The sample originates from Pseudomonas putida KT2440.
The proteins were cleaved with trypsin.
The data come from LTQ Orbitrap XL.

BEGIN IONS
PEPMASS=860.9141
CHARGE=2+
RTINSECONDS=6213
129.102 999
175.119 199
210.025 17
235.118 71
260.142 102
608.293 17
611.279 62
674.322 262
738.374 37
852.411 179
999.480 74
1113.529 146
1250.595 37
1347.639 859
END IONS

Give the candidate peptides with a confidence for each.
GGMKPHNFQISSFDR
Reliability: high

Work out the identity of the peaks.
175.119 y1; 235.118 internal-PH; 260.142 internal-MK; 608.293 b6; 611.279 y5; 674.322 y11 2+; 738.374 y12 2+; 852.411 y7; 999.480 y8; 1113.529 y9; 1250.595 y10; 1347.639 y11

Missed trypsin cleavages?
No missed cleavages.

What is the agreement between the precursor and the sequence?
Calculated m/z: 860.9148; error: -0.9 ppm.

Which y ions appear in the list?
y1, y5, y7, y8, y9, y10, y11 and y12.

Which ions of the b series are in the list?
b6.